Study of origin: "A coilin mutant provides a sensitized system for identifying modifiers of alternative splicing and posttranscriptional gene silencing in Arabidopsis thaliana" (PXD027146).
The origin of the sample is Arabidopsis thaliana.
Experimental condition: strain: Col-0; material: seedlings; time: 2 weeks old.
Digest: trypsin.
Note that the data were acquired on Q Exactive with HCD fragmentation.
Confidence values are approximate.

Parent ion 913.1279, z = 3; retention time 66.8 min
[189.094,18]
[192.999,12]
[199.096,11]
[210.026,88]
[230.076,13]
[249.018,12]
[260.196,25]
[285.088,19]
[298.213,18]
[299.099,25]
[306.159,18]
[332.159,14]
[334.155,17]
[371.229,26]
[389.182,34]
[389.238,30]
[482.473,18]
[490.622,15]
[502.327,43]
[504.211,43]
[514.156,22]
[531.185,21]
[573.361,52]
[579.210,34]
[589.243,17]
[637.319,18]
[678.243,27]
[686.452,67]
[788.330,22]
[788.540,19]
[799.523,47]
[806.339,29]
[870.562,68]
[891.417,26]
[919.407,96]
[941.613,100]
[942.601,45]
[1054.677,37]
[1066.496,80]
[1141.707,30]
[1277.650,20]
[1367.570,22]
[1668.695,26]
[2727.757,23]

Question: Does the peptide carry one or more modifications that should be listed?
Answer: No, none to report.

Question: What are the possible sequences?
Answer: APYQDSSGIFWDNDSLAALLALELK
Conf.: 99%

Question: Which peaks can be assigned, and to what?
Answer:
| m/z | ion |
|---|---|
| 260.196 | y2 +LK |
| 389.238 | y3 +E |
| 502.327 | y4 +L |
| 573.361 | y5 +A |
| 686.452 | y6 +L |
| 799.523 | y7 +L |
| 870.562 | y8 +A |
| 941.613 | y9 +A |
| 1054.677 | y10 +L |
| 1141.707 | y11 +S |
| 332.159 | b3 +APY |
| 806.339 | b8 |
| 919.407 | b9 +I |
| 1066.496 | b10 +F |
| 1367.570 | b12 +WD |
| 371.229 | y3-H2O |
| 788.330 | b8-H2O |
| 891.417 | a9 |
| 230.076 | DN internal |
| 298.213 | ALL internal |
| 306.159 | FW-CO internal |
| 334.155 | FW internal |
| 389.182 | PYQ internal |
| 531.185 | WDND internal |

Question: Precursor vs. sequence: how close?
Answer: By calculation the m/z is 913.1288, which means an error of -1.0 ppm.